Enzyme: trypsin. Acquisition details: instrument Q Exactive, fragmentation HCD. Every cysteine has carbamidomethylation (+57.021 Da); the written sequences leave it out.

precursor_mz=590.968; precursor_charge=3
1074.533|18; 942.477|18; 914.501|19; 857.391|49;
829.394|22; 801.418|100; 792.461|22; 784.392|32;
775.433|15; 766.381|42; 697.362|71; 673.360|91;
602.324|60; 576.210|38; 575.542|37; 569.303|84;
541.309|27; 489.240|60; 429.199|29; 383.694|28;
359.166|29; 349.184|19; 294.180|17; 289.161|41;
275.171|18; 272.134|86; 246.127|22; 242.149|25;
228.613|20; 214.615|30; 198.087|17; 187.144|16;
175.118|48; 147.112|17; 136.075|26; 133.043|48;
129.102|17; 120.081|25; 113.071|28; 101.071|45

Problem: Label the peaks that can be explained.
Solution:
m/z 175.118: y(1)
m/z 289.161: y(2)
m/z 489.240: y(4)
m/z 602.324: y(5)
m/z 673.360: y(6)
m/z 801.418: y(7)
m/z 914.501: y(8)
m/z 1074.533: y(9)
m/z 272.134: b(2)
m/z 359.166: b(3)
m/z 228.613: b(4)²⁺
m/z 569.303: b(5)
m/z 697.362: b(6)
m/z 349.184: b(6)²⁺
m/z 857.391: b(7)
m/z 429.199: b(7)²⁺
m/z 784.392: y(7)-NH3
m/z 541.309: a(5)
m/z 829.394: a(7)
m/z 242.149: internal-IQ
m/z 101.071: imm(Q)
m/z 133.043: imm(C(cam))

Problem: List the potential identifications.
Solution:
* RDSPIQCIQAIAENR, probability 99%

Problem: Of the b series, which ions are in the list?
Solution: b2, b3, b4, b5, b6 and b7.

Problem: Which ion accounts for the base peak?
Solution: The annotation at m/z 801.418 is y(7), which stands for the last 7 residues (QAIAENR), charge 1+.

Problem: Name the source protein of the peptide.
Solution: Lactotransferrin (LTF, P02788, Homo sapiens), residues 58 to 72.

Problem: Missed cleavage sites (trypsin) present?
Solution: The sequence shows 1: after R1.